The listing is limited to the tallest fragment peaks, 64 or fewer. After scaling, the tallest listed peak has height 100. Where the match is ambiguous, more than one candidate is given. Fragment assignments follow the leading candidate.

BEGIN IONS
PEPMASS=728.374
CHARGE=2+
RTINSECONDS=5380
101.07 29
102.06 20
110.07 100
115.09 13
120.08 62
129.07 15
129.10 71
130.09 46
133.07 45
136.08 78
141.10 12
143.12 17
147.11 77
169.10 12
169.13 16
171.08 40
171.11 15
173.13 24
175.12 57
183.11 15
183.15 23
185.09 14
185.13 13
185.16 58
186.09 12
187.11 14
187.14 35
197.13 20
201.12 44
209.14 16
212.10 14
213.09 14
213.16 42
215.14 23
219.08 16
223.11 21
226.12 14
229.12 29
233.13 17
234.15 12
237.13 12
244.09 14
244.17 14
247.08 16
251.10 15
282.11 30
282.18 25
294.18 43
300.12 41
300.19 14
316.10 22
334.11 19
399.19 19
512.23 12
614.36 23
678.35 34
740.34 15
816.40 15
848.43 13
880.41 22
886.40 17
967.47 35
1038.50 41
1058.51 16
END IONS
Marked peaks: 147.11 is y1, 234.15 is y2, 678.35 is y6, 880.41 is y8, 213.16 is b2, 300.19 is b3, 129.10 is y1-H2O, 130.09 is y1-NH3, 282.18 is b3-H2O, 185.16 is a2, 282.11 is internal SDP-H2O, 300.12 is internal SDP, 136.08 is Y immonium
Call: VLSYISDPTM[+15.9949]VSK
Chance of being right: 99%
Elemental formula: C64H106N14O22S | Cleavages seen: 6 of 12 | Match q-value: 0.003 | Protein: RBR-type E3 ubiquitin transferase (ari-1.3, O01963) | Protein positions: 181-193 | Precursor neutral mass: 1454.733 Da | Order taken from the database: V1-L2, Y4-I5, S6-D7, P8-V11

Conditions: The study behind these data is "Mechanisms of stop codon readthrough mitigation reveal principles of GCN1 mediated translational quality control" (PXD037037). Species in the dataset: Caenorhabditis elegans and Homo sapiens. The digesting enzyme was trypsin. Spectra from Q Exactive HF, fragmentation method HCD.